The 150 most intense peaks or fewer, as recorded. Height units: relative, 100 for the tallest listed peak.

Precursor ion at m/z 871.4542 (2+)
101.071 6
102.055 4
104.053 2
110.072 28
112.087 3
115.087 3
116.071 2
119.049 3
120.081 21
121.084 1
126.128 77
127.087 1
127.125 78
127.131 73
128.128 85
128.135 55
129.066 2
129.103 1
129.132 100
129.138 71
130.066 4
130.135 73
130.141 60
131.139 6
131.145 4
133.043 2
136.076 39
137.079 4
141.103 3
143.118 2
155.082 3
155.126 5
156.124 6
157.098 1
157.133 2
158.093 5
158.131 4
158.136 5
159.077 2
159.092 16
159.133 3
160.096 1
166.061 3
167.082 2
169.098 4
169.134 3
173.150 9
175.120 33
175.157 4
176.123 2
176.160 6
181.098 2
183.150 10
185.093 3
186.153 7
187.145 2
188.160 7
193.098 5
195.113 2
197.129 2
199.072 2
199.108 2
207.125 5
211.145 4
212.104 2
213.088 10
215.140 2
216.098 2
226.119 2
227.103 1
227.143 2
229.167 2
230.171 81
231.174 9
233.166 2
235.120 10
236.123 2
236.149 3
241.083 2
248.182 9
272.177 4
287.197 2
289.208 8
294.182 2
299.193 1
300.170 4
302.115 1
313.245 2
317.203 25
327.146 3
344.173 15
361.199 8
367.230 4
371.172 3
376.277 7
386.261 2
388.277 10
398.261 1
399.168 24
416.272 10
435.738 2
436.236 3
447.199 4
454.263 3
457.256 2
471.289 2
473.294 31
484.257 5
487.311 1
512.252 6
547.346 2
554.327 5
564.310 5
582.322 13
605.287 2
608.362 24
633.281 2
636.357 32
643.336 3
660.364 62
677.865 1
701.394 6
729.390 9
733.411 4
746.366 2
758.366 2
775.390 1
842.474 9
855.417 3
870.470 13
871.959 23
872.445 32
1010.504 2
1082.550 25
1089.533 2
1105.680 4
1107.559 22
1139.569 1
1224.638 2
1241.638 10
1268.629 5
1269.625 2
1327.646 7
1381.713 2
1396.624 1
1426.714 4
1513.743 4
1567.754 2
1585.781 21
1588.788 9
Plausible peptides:
1. [TMT6plex]-SVGYPHPDWIWR (confidence 0.99)
Molecular formula: C81[13C]4H117N20[15N]O19
Share of listed intensity explained: 74%
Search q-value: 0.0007
From protein: Neuroplastin (NPTN, Q9Y639)
Residues: 261-272
Species: Homo sapiens
Residues whose order the peaks leave open: none
Ion assignments:
- 175.120: y1
- 361.199: y2
- 660.364: y4
- 775.390: y5
- 317.203: b1
- 416.272: b2
- 473.294: b3
- 636.357: b4
- 733.411: b5
- 435.738: b6++
- 1082.550: b8
- 1268.629: b9
- 1381.713: b10
- 158.093: y1-NH3
- 344.173: y2-NH3
- 457.256: y3-NH3
- 643.336: y4-NH3
- 758.366: y5-NH3
- 855.417: y6-NH3
- 1089.533: y8-NH3
- 398.261: b2-H2O
- 289.208: a1
- 388.277: a2
- 608.362: a4
- 129.103: int(VG-CO)
- 157.098: int(VG)
- 185.093: int(PD-CO)
- 207.125: int(PH-CO)
- 213.088: int(PD)
- 235.120: int(PH)
- 272.177: int(WI-CO)
- 300.170: int(WI)
- 302.115: int(DW)
- 399.168: int(PDW)
- 447.199: int(PHPD)
- 512.252: int(PDWI)
- 633.281: int(PHPDW)
- 746.366: int(PHPDWI)
- 110.072: Imm-H
- 112.087: Imm-R-NH3
- 136.076: Imm-Y
- 159.092: Imm-W
- 230.171: whole tag
- 126.128: reporter ion
- 127.125: reporter ion
- 127.131: reporter ion
- 128.128: reporter ion
- 128.135: reporter ion
- 129.132: reporter ion
- 129.138: reporter ion
- 130.135: reporter ion
- 130.141: reporter ion
- 131.139: reporter ion
- 131.145: reporter ion
- 137.079: Imm-Y iso1
- 160.096: Imm-W iso1
- 176.123: y1 iso1
- 231.174: whole tag iso1
- 236.123: int(PH) iso1
- 1269.625: b9 iso1

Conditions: Species: Homo sapiens. Recorded for this sample: strain: iPSC line with NKX2-1 GFP and SFTPC tdTomato reporters; material: iPSC-derived alveolar epithelial type 2 cells; genotype: doxycycline-inducible KRAS G12D in AAVS1; extract: whole proteome; tmt mix: doxycycline vs vehicle. The proteins underwent trypsin digestion. The data come from Q Exactive HF-X. These are deconvoluted peaks, so an ion of higher charge, the precursor included, can appear at its 1+ m/z.